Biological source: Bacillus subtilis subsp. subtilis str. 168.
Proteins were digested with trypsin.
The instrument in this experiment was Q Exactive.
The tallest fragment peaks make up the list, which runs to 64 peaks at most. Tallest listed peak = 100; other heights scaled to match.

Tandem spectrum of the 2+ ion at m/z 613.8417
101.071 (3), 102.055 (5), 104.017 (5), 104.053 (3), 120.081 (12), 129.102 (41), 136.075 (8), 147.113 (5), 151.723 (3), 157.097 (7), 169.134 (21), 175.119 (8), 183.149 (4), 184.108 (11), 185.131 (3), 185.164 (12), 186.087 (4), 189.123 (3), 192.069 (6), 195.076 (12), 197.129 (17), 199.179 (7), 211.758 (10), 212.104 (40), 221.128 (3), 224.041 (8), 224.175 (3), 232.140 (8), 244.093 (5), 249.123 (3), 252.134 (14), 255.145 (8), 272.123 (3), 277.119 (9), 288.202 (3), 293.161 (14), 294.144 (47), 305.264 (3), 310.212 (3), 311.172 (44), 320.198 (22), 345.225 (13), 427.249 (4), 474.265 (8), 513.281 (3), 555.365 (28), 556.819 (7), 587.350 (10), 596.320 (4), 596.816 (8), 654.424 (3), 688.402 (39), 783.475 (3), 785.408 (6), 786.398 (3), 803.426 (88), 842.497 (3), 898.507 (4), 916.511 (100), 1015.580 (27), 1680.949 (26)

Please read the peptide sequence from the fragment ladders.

The precursor, m/z 613.8417 with charge state 2+, has neutral mass 1225.669 Da.

y fragments, read from the C-terminus, starting with one water and one proton (19.018):
y1 175.119: +156.101 = R
y2 232.140: +57.021 = G
y3 345.225: +113.085 = L/I
y4 474.265: +129.040 = E
y5 587.350: +113.085 = L/I
y6 688.402: +101.052 = T
y7 803.426: +115.024 = D
y8 916.511: +113.085 = L/I
y9 1015.580: +99.069 = V
Delta mass, final y ion to intact peptide (MH+): 211.10 = a gap, perhaps N + P

b series from the N-terminal end, starting value H+ (1.007):
b2 212.104: +211.097 = a gap, perhaps N + P
b3 311.172: +99.068 = V

Sequence with mass gaps: [211.097 Da]VLDTLELGR. Mass does not tell L from I, so L stands for either.

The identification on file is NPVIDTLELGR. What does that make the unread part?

Gap 211.097 -> NP (211.096)
The whole peptide comes to 1225.667 Da, against 1225.669 measured.

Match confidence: high
Matched peaks: imm E at 102.055 | internal PV-CO at 169.134 | y1 at 175.119 | a2 at 184.108 | b2-NH3 at 195.076 | internal PV at 197.129 | b2 at 212.104 | y2 at 232.140 | b3-H2O at 293.161 | b3-NH3 at 294.144 | internal PVI at 310.212 | b3 at 311.172 | y3 at 345.225 | y4 at 474.265 | y10^2+ at 556.819 | y5 at 587.350 | y6 at 688.402 | y7-H2O at 785.408 | y7-NH3 at 786.398 | y7 at 803.426 | y8-H2O at 898.507 | y8 at 916.511 | y9 at 1015.580